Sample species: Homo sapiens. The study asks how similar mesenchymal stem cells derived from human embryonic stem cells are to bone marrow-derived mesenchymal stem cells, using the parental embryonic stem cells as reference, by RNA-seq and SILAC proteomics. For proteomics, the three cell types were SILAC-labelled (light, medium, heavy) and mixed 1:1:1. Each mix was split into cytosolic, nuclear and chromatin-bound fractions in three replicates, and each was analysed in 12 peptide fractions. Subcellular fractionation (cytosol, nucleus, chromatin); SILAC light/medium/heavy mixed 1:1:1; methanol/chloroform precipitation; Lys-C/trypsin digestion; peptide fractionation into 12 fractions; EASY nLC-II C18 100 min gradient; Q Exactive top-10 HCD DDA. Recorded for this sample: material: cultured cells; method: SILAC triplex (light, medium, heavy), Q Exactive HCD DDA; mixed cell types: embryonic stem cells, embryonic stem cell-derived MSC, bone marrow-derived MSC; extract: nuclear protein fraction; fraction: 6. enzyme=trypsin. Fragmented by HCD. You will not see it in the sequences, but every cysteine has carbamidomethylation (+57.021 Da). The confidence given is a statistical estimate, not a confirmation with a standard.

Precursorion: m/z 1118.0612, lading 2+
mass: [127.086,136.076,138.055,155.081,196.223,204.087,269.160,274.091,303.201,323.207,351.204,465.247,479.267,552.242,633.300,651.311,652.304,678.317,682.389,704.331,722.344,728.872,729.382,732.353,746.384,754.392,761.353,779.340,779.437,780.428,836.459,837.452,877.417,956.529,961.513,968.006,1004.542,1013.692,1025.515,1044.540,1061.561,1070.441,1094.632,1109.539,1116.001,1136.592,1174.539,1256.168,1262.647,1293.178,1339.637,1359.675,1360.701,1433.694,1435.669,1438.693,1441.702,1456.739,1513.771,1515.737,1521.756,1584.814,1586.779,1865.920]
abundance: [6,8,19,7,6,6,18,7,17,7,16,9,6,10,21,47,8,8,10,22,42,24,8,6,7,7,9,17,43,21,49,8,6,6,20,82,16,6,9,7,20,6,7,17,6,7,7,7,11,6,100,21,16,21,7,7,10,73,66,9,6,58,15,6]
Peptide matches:
  GEGGPPGVAGPPGGSGPAGPPGPQGVK: 99%
Chemical formula: C97H151N29O32
Monoisotopic mass: 2234.1080 Da
Precursor mass error: -0.1 ppm
Share of listed intensity explained: 61%
Bonds covered: 13 of 26
Protein's organism: Homo sapiens
Measured neutral mass: 2234.108 Da
Labelled peaks: 303.201 y3, 682.389 y7, 779.437 y8, 836.459 y9, 1004.542 y11, 1061.561 y12, 1262.647 y15, 1359.675 y16, 1456.739 y17, 728.872 y17^2+, 1513.771 y18, 1584.814 y19, 968.006 y23^2+, 552.242 b7, 651.311 b8, 722.344 b9, 1174.539 b15, 1044.540 y12-NH3, 633.300 b8-H2O, 704.331 b9-H2O, 761.353 b10-H2O, 1438.693 b19-H2O, 1109.539 parent-NH3^2+, 127.086 internal GP-CO, 155.081 internal GP, 351.204 internal PPGV